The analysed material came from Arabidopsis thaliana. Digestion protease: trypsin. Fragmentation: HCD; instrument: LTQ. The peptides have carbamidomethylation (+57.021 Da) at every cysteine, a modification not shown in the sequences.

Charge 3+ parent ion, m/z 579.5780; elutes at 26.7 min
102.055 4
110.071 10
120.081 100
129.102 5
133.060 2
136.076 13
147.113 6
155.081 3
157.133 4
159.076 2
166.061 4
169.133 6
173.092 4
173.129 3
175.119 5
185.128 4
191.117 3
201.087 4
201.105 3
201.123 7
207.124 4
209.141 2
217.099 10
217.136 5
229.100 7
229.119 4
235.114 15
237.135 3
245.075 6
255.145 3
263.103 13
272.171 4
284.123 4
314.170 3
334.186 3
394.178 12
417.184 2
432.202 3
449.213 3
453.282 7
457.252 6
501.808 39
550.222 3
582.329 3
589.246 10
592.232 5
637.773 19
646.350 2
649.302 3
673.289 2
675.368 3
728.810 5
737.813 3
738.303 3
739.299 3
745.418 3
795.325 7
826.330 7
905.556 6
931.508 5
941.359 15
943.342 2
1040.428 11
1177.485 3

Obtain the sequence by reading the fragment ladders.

Precursor neutral mass is 1735.712 Da (m/z 579.5780, charge state 3+).

The y series goes from the C-terminus, and its starting value is water plus a proton (19.018):
y1 175.119: +156.101 = R
y2 272.171: +97.052 = P
y3 432.202: +160.031 = C(+57.02)
y4 592.232: +160.030 = C(+57.02)
y5 739.299: +147.067 = F
y6 826.330: +87.031 = S
y7 941.359: +115.029 = D
y8 1040.428: +99.069 = V
y9 1177.485: +137.057 = H
From the last y ion to the intact peptide (MH+): 559.23 = a stretch of undetermined residues

These singly charged ions give only part of the sequence: {559.23}HVDSFCCPR.

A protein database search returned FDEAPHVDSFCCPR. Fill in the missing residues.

FDEAP accounts for the 559.23 gap (calc. 559.228).
Whole peptide: calculated 1735.708 Da, measured 1735.712.

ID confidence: near certain, 99%
Matched peaks: imm. E = 102.06 | imm. H = 110.07 | imm. F = 120.08 | internal EA-28 = 173.09 | y1 = 175.12 | internal EA = 201.09 | internal HV-28 = 209.14 | internal HV = 237.14 | internal DE = 245.08 | y2-17 = 255.15 | b2 = 263.10 | y2 = 272.17 | internal PHV = 334.19 | y3 = 432.20 | internal PHVD = 449.21 | y9^2 = 589.25 | y4 = 592.23 | y10^2 = 637.77 | y11^2 = 673.29 | y12-18^2 = 728.81 | y12^2 = 737.81 | y5 = 739.30 | y13^2 = 795.33 | y6 = 826.33 | y7 = 941.36 | y8 = 1040.43 | y9 = 1177.49